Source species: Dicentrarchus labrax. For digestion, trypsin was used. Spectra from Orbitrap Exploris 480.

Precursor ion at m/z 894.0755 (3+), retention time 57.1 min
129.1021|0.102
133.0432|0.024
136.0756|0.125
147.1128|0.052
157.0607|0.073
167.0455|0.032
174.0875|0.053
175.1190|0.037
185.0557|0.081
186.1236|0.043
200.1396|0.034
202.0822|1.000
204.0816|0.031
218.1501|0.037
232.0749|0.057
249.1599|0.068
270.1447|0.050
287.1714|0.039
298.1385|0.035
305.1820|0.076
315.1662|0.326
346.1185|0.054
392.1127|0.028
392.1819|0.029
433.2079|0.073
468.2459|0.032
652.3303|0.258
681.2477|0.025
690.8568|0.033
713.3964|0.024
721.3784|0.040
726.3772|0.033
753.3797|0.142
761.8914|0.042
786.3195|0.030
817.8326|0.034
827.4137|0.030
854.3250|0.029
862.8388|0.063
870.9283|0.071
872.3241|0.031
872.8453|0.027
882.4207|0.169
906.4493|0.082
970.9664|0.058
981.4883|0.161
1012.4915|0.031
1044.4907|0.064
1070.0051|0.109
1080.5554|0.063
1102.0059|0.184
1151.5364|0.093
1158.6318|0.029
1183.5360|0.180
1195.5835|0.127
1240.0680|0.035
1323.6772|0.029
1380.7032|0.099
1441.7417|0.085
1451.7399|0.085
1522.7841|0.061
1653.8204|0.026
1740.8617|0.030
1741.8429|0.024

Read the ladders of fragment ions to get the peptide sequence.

The neutral mass of the precursor (m/z 894.0755, 3+) is 2679.205 Da.

y series, read from the C-terminus, beginning at water plus a proton (19.018):
y1 147.1128: +128.0950 = K
y2 218.1501: +71.0373 = A
y3 305.1820: +87.0319 = S
y4 468.2459: +163.0639 = Y
y6 652.3303: +184.0844 = a gap that fits P + S (order open)
y7 753.3797: +101.0494 = T
y8 882.4207: +129.0410 = E
y9 981.4883: +99.0676 = V
y10 1080.5554: +99.0671 = V
y11 1195.5835: +115.0281 = D
y12 1323.6772: +128.0937 = K
y13 1380.7032: +57.0260 = G
y14 1451.7399: +71.0367 = A
y15 1522.7841: +71.0442 = A
y16 1653.8204: +131.0363 = M
y17 1740.8617: +87.0413 = S
Interval from the last y ion to the full peptide (MH+): 939.35 = a stretch that the mass alone does not identify

b series, N-terminal residue first, counted from a proton (1.007):
b2 202.0822: +201.0749 = a gap that fits N + S (order open)
b3 315.1662: +113.0840 = L/I

b 315.1662 plus y 1740.8617 differs from the neutral mass plus two protons by 625.19 = a stretch that the mass alone does not identify

The steps fix <201.0749>L<625.19>SMAAGKDVVET<184.0844>YSAK, where a mass stands for residues that they leave open. L stands for leucine or isoleucine, which have the same mass.

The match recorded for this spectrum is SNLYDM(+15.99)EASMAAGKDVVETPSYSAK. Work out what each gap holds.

201.0749 = SN (calculated 201.075)
625.19 = YDM(+15.99)EA (calculated 625.205)
184.0844 = PS (calculated 184.085)
Whole peptide: calculated 2679.204 Da, measured 2679.205.

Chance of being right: 0.99
Peak identities: y1 (147.1128), y2 (218.1501), y3 (305.1820), y4 (468.2459), y6 (652.3303), y7 (753.3797), y8 (882.4207), y9 (981.4883), y10 (1080.5554), y11 (1195.5835), y12 (1323.6772), y13 (1380.7032), y13(2+) (690.8568), y14 (1451.7399), y14(2+) (726.3772), y15 (1522.7841), y15(2+) (761.8914), y16 (1653.8204), y16(2+) (827.4137), y17 (1740.8617), y17(2+) (870.9283), y18(2+) (906.4493), y19(2+) (970.9664), y20(2+) (1044.4907), y21(2+) (1102.0059), y22(2+) (1183.5360), y23(2+) (1240.0680), b2 (202.0822), b3 (315.1662), y1-18 (129.1021), y2-18 (200.1396), y20-64(2+) (1012.4915), y21-64(2+) (1070.0051), y22-64(2+) (1151.5364), b2-17 (185.0557), b3-17 (298.1385), a2 (174.0875), a3 (287.1714), int(GK) (186.1236), int(DM(+15.99)E) (392.1127), int(LYD) (392.1819), Y immonium (136.0756)